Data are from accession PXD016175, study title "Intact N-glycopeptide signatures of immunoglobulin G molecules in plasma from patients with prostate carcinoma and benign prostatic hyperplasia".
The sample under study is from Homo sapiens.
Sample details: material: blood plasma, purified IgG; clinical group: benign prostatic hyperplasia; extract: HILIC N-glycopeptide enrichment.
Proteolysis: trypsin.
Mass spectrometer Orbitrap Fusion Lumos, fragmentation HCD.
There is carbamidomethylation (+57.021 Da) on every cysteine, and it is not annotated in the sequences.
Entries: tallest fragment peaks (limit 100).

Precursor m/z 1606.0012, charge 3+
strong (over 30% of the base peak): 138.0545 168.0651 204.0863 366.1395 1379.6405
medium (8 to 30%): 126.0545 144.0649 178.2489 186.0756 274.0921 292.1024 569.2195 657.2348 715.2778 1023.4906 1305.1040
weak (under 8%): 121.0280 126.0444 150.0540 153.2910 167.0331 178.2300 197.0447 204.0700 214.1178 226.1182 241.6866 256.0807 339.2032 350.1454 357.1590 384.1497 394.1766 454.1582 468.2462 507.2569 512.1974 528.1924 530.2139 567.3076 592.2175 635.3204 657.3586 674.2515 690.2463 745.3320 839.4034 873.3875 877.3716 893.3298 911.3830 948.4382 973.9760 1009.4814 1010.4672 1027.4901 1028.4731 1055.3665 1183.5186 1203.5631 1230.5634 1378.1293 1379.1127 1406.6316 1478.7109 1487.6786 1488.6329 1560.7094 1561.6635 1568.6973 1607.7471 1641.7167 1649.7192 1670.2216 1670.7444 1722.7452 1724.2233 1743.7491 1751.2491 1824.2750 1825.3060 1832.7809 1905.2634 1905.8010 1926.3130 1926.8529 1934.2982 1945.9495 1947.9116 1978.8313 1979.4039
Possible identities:
1. NVSCPQLEVPVCPSGFQLSCK, glycosylated (about 2409 Da of glycan, composition uncertain), taking the precursor as the M+1 isotope peak | fairly confident, 90%
Precursor neutral mass: 4814.982 Da
What each peak is:
204.0863,HexNAc oxonium
366.1395,HexHexNAc oxonium
138.0545,HexNAc fragment oxonium
168.0651,HexNAc-2H2O oxonium
1379.6405,y12
186.0756,HexNAc-H2O oxonium
657.2348,HexHexNAcNeuAc oxonium
274.0921,NeuAc-H2O oxonium
1305.1040,Y1++
1023.4906,y9
292.1024,NeuAc oxonium
144.0649,HexNAc fragment oxonium
1183.5186,y10
528.1924,Hex2HexNAc oxonium
512.1974,HexHexNAcFuc oxonium
1478.7109,y13
1027.4901,b9
1568.6973,Y4++
1203.5631,Y0++
1378.1293,Y1+Fuc++
1649.7192,Y5++
468.2462,internal PQLE
1406.6316,Y2++
226.1182,internal PQ
394.1766,y3
1487.6786,Y3++
635.3204,y5
1607.7471,y14
1945.9495,y17
1010.4672,b9-NH3
839.4034,y7
357.1590,internal PVC
339.2032,internal PQL
214.1178,b2
1009.4814,b9-H2O
507.2569,y4
911.3830,b8-NH3